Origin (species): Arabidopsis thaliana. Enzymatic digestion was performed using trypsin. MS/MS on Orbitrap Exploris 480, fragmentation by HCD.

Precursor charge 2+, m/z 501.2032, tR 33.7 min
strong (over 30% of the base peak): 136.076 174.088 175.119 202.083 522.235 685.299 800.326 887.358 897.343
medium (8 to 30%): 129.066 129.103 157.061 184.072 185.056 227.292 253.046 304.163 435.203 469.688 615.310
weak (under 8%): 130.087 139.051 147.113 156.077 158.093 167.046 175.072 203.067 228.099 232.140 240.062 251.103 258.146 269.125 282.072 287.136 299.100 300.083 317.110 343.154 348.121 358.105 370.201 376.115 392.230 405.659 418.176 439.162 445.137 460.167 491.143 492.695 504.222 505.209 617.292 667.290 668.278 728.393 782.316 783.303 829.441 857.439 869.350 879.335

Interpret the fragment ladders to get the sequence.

Converting the precursor at m/z 501.2032 (2+) to neutral mass gives 1000.392 Da.

y ladder (C-terminus first), start = water + proton (19.018):
y1 175.119: +156.101 = R
y2 304.163: +129.044 = E
y3 435.203: +131.040 = M
y4 522.235: +87.032 = S
y5 685.299: +163.064 = Y
y6 800.326: +115.027 = D
y7 887.358: +87.032 = S
From the last y ion up to MH+: 114.04 = N

b ladder (N-terminus first), start = proton (1.007):
b2 202.083: +201.076 = a gap consistent with N + S
b3 317.110: +115.027 = D

The peptide comes out as NSDYSMER, calculated mass 1000.392 Da.

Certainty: 0.99
Explained peaks: [(136.076, "immonium Y"), (158.093, "y1-NH3"), (174.088, "a2"), (175.072, "int SD-CO"), (175.119, "y1"), (184.072, "b2-H2O"), (185.056, "b2-NH3"), (202.083, "b2"), (203.067, "int SD"), (251.103, "int YS"), (287.136, "y2-NH3"), (299.100, "b3-H2O"), (300.083, "b3-NH3"), (304.163, "y2"), (317.110, "b3"), (343.154, "y5(2+)"), (348.121, "int SME"), (418.176, "y3-NH3"), (435.203, "y3"), (492.695, "p-NH3(2+)"), (504.222, "y4-H2O"), (505.209, "y4-NH3"), (522.235, "y4"), (667.290, "y5-H2O"), (668.278, "y5-NH3"), (685.299, "y5"), (782.316, "y6-H2O"), (783.303, "y6-NH3"), (800.326, "y6"), (869.350, "y7-H2O"), (887.358, "y7")]